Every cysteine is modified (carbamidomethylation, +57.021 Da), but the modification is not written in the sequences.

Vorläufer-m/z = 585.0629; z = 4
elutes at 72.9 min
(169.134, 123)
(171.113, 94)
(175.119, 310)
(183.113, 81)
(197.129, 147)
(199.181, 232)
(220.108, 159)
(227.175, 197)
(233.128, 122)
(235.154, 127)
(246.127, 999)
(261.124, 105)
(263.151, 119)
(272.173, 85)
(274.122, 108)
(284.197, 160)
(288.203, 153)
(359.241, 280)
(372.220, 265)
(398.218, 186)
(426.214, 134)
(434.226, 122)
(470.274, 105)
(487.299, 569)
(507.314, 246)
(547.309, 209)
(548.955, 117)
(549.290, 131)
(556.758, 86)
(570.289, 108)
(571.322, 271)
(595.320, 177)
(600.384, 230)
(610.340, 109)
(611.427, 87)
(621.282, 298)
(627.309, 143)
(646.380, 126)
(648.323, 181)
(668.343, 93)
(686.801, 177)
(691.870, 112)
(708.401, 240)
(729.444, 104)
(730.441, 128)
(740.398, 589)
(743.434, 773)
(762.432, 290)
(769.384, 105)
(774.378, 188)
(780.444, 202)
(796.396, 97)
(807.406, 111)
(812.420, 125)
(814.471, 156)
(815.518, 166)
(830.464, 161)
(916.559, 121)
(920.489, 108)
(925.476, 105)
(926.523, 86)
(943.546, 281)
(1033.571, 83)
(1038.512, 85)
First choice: (+26)-VHYLEQQNKEIEAEIQALR [85%]
Mass error: +4.3 ppm
Share of listed intensity explained: 22%
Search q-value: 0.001
Residues whose order the peaks leave open: V1-H2, L4-E5, Q7-E10, I11-E12, A13-E14
Explained peaks: 175.119 -> y1, 235.154 -> a2, 263.151 -> b2, 288.203 -> y2, 359.241 -> y3, 398.218 -> a3, 426.214 -> b3, 470.274 -> y4-NH3, 487.299 -> y4, 600.384 -> y5, 648.323 -> b10^2, 668.343 -> b5, 769.384 -> b12^2, 796.396 -> b6

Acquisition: The study's record names Homo sapiens and Mus musculus. The sample: strain: hiPSC-derived induced neurons; material: induced neurons; time: 3 weeks; extract: postsynaptic density fraction. Digestion of the proteins employed trypsin. Spectra were acquired by HCD fragmentation; the instrument was Q Exactive.